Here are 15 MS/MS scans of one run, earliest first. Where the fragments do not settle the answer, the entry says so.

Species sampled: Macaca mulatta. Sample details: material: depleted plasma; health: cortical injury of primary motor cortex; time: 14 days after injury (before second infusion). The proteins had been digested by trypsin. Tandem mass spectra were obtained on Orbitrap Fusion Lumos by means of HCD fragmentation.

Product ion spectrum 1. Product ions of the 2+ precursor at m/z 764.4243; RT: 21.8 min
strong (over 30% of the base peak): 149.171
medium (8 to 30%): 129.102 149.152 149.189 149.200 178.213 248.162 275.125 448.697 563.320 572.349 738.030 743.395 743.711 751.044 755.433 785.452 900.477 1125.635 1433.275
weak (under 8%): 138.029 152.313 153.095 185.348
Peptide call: VTTTPKN(deam)GPGPTKTK
P(correct): 90%
Precursor mass error: +2.4 ppm; Taxon: Macaca mulatta
Fragment annotation:
y1-H2O: 129.102
y2: 248.162
y11(2+): 563.320
b7: 743.395
y8: 785.452
y9: 900.477
y11: 1125.635

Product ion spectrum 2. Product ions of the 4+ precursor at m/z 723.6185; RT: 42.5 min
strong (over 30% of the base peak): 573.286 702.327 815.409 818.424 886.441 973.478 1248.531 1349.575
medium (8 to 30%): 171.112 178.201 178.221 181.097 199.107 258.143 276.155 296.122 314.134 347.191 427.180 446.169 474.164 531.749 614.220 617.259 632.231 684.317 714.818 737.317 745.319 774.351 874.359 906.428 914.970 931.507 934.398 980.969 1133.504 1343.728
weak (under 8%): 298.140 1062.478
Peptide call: YRC(cam)HPGYKPTTDAPTTLIC(cam)QKNLR picked at isotope +1
P(correct): 90%
Fragment annotation:
b8(2+): 531.749
b4: 617.259
b13(2+): 774.351
y6: 818.424
y16(2+): 914.970
y7: 931.507
b7: 934.398
b8: 1062.478
y11: 1343.728

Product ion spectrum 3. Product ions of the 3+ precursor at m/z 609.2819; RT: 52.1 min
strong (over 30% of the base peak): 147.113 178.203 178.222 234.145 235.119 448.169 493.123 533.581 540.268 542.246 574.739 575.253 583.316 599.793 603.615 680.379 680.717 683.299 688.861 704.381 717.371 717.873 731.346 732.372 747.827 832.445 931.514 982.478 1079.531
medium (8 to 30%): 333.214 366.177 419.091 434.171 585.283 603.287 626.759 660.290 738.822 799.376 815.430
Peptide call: EVHLEPHVQEIEVSK and an iron(III) ion in place of three protons (+52.911 Da), position not fixed by the fragments
P(correct): 90%
Taxon: Macaca mulatta
Fragment annotation:
y1: 147.113
y2: 234.145
y3: 333.214
b3: 366.177
b7(2+): 448.169
y10(2+): 583.316
prec-H2O(3+): 603.287
prec-NH3(3+): 603.615
y6: 704.381
y13(2+): 799.376
y7: 832.445
y8: 931.514

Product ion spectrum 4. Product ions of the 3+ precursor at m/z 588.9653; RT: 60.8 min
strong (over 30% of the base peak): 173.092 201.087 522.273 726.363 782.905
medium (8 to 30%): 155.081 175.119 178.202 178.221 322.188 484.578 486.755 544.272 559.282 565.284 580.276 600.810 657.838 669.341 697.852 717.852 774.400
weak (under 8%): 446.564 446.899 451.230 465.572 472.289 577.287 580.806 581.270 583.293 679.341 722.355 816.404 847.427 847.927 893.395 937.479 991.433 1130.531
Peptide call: AELGGHLDRHVEEFR
P(correct): 99%
Precursor mass error: +2.1 ppm
Fragment annotation:
a2: 173.092
y1: 175.119
b2: 201.087
y2: 322.188
y3: 451.230
y12(3+): 484.578
y7(2+): 486.755
y13(3+): 522.273
y8(2+): 544.272
y14(3+): 565.284
y4: 580.276
prec-NH3(3+): 583.293
y9(2+): 600.810
b12(2+): 657.838
y10(2+): 669.341
y5: 679.341
y11(2+): 697.852
y12-NH3(2+): 717.852
b13(2+): 722.355
y12(2+): 726.363
y13(2+): 782.905
y6: 816.404
y14(2+): 847.427
y14(2+) iso1: 847.927

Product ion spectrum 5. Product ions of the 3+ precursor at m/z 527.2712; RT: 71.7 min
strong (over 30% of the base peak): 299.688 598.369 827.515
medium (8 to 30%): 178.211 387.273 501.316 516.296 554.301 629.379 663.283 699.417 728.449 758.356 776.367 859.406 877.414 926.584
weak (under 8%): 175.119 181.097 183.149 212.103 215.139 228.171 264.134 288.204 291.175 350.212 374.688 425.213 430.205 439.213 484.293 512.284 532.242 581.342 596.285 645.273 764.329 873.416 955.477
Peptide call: GTPMYSMITPNVLR
P(correct): 90%
Precursor mass error: +1.2 ppm
Fragment annotation:
y1: 175.119
int. PN: 212.103
int. IT: 215.139
y2: 288.204
y5-NH3(2+): 291.175
y5(2+): 299.688
y6(2+): 350.212
y3: 387.273
y4-NH3: 484.293
y4: 501.316
y5-NH3: 581.342
y5: 598.369
y6: 699.417

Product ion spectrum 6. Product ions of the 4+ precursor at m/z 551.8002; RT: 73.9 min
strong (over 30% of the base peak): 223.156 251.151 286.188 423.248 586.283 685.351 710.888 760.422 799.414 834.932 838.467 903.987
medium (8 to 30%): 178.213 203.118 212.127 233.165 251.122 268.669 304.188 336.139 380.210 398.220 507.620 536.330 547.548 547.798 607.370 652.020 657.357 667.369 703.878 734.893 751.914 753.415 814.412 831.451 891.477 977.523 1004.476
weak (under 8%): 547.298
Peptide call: HLFMGVVSLRSPSGEALHPR(me)
P(correct): 90%
Precursor mass error: +1.5 ppm
Fragment annotation:
y3(2+): 212.127
a2: 223.156
b2: 251.151
y4(2+): 268.669
y2: 286.188
y5(2+): 304.188
int. FMG: 336.139
b3-H2O: 380.210
b3: 398.220
y3: 423.248
y4: 536.330
prec-H2O(4+): 547.298
prec-NH3(4+): 547.548
prec-NH3(4+) iso1: 547.798
b5: 586.283
y5: 607.370
y18(3+): 652.020
a6: 657.357
y12(2+): 667.369
b6: 685.351
y13(2+): 710.888
b14(2+): 734.893
y14-NH3(2+): 751.914
y14(2+): 760.422
b15(2+): 799.414
b16(2+): 834.932
y16(2+): 838.467
b17(2+): 891.477
y17(2+): 903.987
y9: 977.523

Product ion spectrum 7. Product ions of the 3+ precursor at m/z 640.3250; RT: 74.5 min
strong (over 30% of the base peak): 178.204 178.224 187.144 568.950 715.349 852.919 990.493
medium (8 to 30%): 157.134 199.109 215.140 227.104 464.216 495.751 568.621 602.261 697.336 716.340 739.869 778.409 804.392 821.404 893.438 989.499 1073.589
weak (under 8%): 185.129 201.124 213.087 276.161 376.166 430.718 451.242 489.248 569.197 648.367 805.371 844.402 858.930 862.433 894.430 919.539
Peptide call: TLPEC(cam)SKLPN(deam)NFLQEK
P(correct): 85%
Precursor mass error: +1.3 ppm
Fragment annotation:
a2: 187.144
int. PE-CO: 199.109
int. PN(deam): 213.087
b2: 215.140
int. PE: 227.104
int. C(cam)SK: 376.166
int. C(cam)SKL: 489.248
y8(2+): 495.751
y14(3+): 568.950
int. PEC(cam)SK: 602.261
int. PEC(cam)SKL: 715.349
y12(2+): 739.869
y6: 778.409
y13(2+): 804.392
y14-NH3(2+): 844.402
y14(2+): 852.919
y7: 893.438
y8: 990.493

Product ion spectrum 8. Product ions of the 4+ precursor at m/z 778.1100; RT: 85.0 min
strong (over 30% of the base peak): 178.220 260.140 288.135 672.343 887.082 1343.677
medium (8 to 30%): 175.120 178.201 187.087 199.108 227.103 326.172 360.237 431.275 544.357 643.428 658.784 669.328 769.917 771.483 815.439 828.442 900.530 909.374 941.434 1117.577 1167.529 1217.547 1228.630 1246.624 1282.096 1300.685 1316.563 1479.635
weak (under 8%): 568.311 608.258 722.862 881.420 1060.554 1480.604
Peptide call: TWYPEVPRC(cam)EW(diox)ETPEGC(cam)EQVLAGKR
P(correct): 80%
Fragment annotation:
y1: 175.120
int. TP: 199.108
int. PE: 227.103
a2: 260.140
b2: 288.135
int. PEV: 326.172
y3: 360.237
y4: 431.275
y5: 544.357
y6: 643.428
y12(2+): 672.343
y13(2+): 722.862
y7: 771.483
y22(3+): 887.082
y8: 900.530
y23(3+): 941.434
y9: 1060.554
y10: 1117.577
y19(2+): 1167.529
y11: 1246.624
y12: 1343.677

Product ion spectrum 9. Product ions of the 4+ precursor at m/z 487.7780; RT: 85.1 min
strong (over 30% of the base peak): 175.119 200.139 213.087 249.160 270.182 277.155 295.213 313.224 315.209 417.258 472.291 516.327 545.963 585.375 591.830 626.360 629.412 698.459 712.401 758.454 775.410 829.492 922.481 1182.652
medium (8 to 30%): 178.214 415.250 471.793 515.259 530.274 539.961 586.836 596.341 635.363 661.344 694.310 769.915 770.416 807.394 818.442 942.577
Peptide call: unknown

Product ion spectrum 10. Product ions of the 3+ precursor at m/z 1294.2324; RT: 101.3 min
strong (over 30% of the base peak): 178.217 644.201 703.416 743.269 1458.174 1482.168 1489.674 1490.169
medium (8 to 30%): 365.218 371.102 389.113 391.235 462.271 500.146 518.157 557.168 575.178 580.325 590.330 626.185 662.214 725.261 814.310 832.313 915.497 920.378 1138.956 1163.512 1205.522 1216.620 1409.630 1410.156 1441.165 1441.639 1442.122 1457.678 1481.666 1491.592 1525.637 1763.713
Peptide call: C(pyrocam)SGTEGSVAAPPPVAQLPDAETPSEEDC(cam)M(ox)FGNGKGYR
P(correct): 35%
Fragment annotation:
int. PPVA: 365.218
b4-H2O: 371.102
b4: 389.113
int. PPPV: 391.235
int. PPPVA: 462.271
b5-H2O: 500.146
b5: 518.157
b6-H2O: 557.168
b6: 575.178
y5: 580.325
int. PPPVAQ: 590.330
b7-H2O: 644.201
b7: 662.214
b8-H2O: 743.269
b9-H2O: 814.310
b9: 832.313
y10: 1205.522
y26(2+): 1441.165
y27-CH4SO(2+): 1457.678
y27-CH4SO(2+) iso1: 1458.174
y27(2+): 1489.674
y27(2+) iso1: 1490.169
b35-NH3(2+): 1763.713

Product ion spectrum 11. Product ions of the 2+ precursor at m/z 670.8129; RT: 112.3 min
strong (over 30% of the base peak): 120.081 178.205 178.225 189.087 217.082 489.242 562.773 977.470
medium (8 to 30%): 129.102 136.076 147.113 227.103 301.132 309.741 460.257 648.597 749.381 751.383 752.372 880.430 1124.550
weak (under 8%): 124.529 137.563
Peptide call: SEFPESWLW(diox)K
P(correct): 45%
Other contenders: SEFPESW(diox)LWK (45%)
Fragment annotation (best match):
immonium F: 120.081
y1-H2O: 129.102
y1: 147.113
a2: 189.087
b2: 217.082
int. PE: 227.103
y3-H2O: 460.257
y7(2+): 489.242
y8(2+): 562.773
y5: 751.383
y6: 880.430
y7: 977.470
y8: 1124.550

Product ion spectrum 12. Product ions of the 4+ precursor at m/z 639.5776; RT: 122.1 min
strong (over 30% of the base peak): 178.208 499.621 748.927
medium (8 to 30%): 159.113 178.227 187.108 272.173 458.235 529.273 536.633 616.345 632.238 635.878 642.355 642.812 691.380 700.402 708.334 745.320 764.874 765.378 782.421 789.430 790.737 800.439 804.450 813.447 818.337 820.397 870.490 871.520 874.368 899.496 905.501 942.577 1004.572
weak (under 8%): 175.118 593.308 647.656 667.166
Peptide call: KYNPIPSVQLMGN(-nh3)GFHFLAGEPR
P(correct): 70%
Fragment annotation:
y1: 175.118
y2: 272.173
y4: 458.235
y5: 529.273
b5: 616.345
y6: 642.355
y12(2+): 642.812
y13(2+): 708.334
y14(2+): 764.874
y14(2+) iso1: 765.378
b7-H2O: 782.421
y7: 789.430
b7: 800.439
y15-NH3(2+): 820.397
b8: 899.496

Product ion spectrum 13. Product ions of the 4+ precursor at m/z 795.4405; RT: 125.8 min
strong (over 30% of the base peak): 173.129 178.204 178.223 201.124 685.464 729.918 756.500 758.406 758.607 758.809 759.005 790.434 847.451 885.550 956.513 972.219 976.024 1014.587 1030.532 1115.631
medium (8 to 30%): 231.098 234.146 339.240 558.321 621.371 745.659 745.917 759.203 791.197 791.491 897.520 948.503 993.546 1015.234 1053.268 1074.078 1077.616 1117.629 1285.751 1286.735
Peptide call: TVLGHLGITKVFSN(-nh3)GADLSGITEEAPLKLSK
P(correct): 35%
Fragment annotation:
a2: 173.129
b2: 201.124
int. TE: 231.098
y2: 234.146
int. PLK: 339.240
y10(2+): 558.321
b6: 621.371
y6: 685.464
b15-NH3(2+): 745.917
y7: 756.500
prec-NH3(4+): 791.197
b8: 791.491
b17(2+): 847.451
y8: 885.550
b20(2+): 976.024
y29(3+): 993.546
y9: 1014.587
y20(2+): 1030.532
b22-H2O(2+): 1074.078
y10: 1115.631
y12: 1285.751

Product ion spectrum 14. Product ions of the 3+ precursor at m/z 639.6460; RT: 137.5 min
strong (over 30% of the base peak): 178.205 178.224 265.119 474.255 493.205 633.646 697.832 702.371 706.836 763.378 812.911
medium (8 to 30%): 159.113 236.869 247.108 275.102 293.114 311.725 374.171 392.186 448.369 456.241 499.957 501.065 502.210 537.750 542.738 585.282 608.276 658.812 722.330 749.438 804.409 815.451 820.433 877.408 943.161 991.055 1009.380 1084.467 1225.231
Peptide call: EYVLPSFEVIVEPTEK + a calcium ion in place of two protons (+37.947 Da) (site open)
P(correct): 40%
Fragment annotation:
a2: 265.119
b2-H2O: 275.102
b2: 293.114
b3-H2O: 374.171
b3: 392.186
y4-H2O: 456.241
y4: 474.255
prec-H2O(3+): 633.646
y12-H2O(2+): 697.832
y6: 702.371
y12(2+): 706.836
y13(2+): 763.378
y14(2+): 812.911
y7: 815.451
b9-H2O: 1084.467

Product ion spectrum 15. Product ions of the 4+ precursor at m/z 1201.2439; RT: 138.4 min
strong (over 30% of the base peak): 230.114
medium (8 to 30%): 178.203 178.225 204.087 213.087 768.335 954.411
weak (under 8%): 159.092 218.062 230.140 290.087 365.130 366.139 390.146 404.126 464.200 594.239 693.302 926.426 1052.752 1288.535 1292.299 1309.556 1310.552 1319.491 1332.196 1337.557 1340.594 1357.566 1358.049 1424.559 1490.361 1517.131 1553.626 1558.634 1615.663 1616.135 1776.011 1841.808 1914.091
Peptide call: DTWVEHWPEEDEC(cam)QDEENQKQC(cam)QDLGTFTENMVVFGC(cam)PN picked at isotope +1
P(correct): 45%
Other contenders: DTWVEHWPEEDEC(cam)QDEEN(deam)QKQC(cam)QDLGTFTENMVVFGC(cam)PN (5%)
Fragment annotation (best match):
immonium W: 159.092
y2-NH3: 213.087
int. GC(cam): 218.062
y2: 230.114
int. FGC(cam): 365.130
y3: 390.146
int. C(cam)QD: 404.126
int. VFGC(cam): 464.200
y5: 594.239
y6: 693.302
b6: 768.335
a7: 926.426
b7: 954.411
b10: 1309.556
b10 iso1: 1310.552
b11: 1424.559
b12: 1553.626
b24(2+): 1558.634
y27-H2O(2+): 1615.663
y27-NH3(2+): 1616.135